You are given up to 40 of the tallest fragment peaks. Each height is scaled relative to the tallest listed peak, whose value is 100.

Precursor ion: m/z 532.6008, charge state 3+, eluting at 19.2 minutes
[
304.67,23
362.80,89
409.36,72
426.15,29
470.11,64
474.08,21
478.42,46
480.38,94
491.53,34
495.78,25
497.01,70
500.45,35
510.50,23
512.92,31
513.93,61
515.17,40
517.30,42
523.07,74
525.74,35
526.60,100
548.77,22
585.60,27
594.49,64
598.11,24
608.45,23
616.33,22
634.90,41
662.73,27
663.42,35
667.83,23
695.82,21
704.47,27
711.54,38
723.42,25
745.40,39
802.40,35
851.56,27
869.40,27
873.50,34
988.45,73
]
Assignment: (+57.02)-SRDVTEGADKAPHR - toss-up; else SRD(+57.02)VTEGADKAPHR - long shot
These differ only in where the modification sits.
Measured neutral mass: 1594.781 Da
Fragment annotation for the leading candidate: 304.67 = y(5)^2, 409.36 = y(3), 426.15 = y(8)^2, 480.38 = y(4), 585.60 = b(11)-H2O^2, 594.49 = b(11)^2, 608.45 = y(5), 616.33 = b(5), 711.54 = b(13)^2, 723.42 = y(6), 745.40 = b(6), 802.40 = b(7), 851.56 = y(8), 873.50 = b(8), 988.45 = b(9)

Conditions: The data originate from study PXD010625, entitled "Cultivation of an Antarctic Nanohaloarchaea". The sample: run type: fraction series; organism: Candidatus Nanohaloarchaeum antarcticus with Halorubrum lacusprofundi (enrichment co-culture); material: cells (whole cell protein extract); extract: SDS-PAGE gel slice, in-gel trypsin digest; fraction: gel slice 52-95 kDa. Digestion of the proteins employed trypsin. MS/MS acquired on Orbitrap Fusion Lumos. Fragment masses are of low resolution, good to about 0.5 m/z.